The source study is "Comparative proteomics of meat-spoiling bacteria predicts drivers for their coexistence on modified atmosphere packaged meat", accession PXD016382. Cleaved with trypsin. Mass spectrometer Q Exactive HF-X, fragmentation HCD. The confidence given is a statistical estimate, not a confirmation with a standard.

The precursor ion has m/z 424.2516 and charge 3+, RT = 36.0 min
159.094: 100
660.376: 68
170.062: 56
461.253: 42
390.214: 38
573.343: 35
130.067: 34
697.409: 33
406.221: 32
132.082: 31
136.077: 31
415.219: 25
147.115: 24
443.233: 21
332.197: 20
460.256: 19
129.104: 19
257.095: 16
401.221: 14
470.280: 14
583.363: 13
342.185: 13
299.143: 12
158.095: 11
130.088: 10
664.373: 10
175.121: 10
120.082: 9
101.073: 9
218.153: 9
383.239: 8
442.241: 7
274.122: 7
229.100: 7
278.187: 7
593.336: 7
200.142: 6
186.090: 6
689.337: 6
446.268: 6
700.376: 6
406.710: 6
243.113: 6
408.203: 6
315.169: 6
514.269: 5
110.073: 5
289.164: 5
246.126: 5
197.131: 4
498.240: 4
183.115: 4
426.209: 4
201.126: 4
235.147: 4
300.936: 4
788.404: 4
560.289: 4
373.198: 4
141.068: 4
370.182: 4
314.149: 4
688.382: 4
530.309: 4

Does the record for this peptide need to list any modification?
None.

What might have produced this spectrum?
IREALNLATNR
Probability: 99%
Other possibilities: nothing close

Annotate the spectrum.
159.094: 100 unknown
660.376: 68 unknown
170.062: 56 unknown
461.253: 42 y4
390.214: 38 y3
573.343: 35 unknown
130.067: 34 unknown
697.409: 33 b6
406.221: 32 unknown
132.082: 31 unknown
136.077: 31 unknown
415.219: 25 unknown
147.115: 24 unknown
443.233: 21 unknown
332.197: 20 unknown
460.256: 19 unknown
129.104: 19 unknown
257.095: 16 unknown
401.221: 14 unknown
470.280: 14 b4
583.363: 13 b5
342.185: 13 unknown
299.143: 12 unknown
158.095: 11 y1-NH3
130.088: 10 unknown
664.373: 10 unknown
175.121: 10 y1
120.082: 9 unknown
101.073: 9 unknown
218.153: 9 unknown
383.239: 8 unknown
442.241: 7 unknown
274.122: 7 unknown
229.100: 7 unknown
278.187: 7 unknown
593.336: 7 unknown
200.142: 6 unknown
186.090: 6 unknown
689.337: 6 unknown
446.268: 6 unknown
700.376: 6 unknown
406.710: 6 unknown
243.113: 6 unknown
408.203: 6 unknown
315.169: 6 unknown
514.269: 5 unknown
110.073: 5 unknown
289.164: 5 y2
246.126: 5 unknown
197.131: 4 unknown
498.240: 4 unknown
183.115: 4 unknown
426.209: 4 unknown
201.126: 4 unknown
235.147: 4 unknown
300.936: 4 unknown
788.404: 4 unknown
560.289: 4 unknown
373.198: 4 unknown
141.068: 4 unknown
370.182: 4 unknown
314.149: 4 unknown
688.382: 4 y6
530.309: 4 unknown

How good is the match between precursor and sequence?
The theoretical m/z is 424.2457, which gives an error of +13.9 ppm.